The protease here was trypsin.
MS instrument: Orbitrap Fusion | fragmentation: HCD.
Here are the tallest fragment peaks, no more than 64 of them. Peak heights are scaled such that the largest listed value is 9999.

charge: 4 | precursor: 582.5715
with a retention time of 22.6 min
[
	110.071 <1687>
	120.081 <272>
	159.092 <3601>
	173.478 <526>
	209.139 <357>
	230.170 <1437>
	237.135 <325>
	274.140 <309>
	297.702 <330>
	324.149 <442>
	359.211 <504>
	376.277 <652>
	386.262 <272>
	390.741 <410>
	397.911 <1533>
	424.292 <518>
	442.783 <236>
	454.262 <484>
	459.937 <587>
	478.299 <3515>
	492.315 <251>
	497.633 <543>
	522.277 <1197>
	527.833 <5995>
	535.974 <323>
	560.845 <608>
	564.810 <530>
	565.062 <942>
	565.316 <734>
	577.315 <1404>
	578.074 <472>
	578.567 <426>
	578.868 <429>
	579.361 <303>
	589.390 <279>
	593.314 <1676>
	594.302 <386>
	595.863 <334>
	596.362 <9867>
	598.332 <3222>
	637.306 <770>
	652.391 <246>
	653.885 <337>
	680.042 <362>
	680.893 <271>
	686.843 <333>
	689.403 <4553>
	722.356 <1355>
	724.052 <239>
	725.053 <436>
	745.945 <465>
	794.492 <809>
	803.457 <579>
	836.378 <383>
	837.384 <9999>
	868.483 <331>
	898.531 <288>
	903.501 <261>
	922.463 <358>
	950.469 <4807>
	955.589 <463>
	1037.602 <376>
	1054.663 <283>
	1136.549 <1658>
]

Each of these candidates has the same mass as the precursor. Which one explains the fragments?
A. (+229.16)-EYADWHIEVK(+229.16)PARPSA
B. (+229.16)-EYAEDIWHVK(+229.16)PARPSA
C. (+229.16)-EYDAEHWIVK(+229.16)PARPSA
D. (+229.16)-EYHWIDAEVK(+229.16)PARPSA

It's B: (+229.16)-EYAEDIWHVK(+229.16)PARPSA.

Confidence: secure
Annotation:
| m/z | ion |
|---|---|
| 274.140 | y3+ |
| 598.332 | y6+ |
| 955.589 | y7+ |
| 478.299 | y7++ |
| 1054.663 | y8+ |
| 527.833 | y8++ |
| 596.362 | y9++ |
| 397.911 | y9+++ |
| 689.403 | y10++ |
| 459.937 | y10+++ |
| 745.945 | y11++ |
| 497.633 | y11+++ |
| 803.457 | y12++ |
| 535.974 | y12+++ |
| 903.501 | y14++ |
| 359.211 | b1+ |
| 522.277 | b2+ |
| 593.314 | b3+ |
| 722.356 | b4+ |
| 837.384 | b5+ |
| 950.469 | b6+ |
| 1136.549 | b7+ |
| 637.306 | b8++ |
| 686.843 | b9++ |
| 577.315 | b10+++ |
| 680.893 | y10-NH3++ |
| 565.316 | a3+ |
| 209.139 | HV-CO internal |
| 237.135 | HV internal |
| 324.149 | WH internal |
| 110.071 | immonium H |
| 159.092 | immonium W |
| 230.170 | tag ion |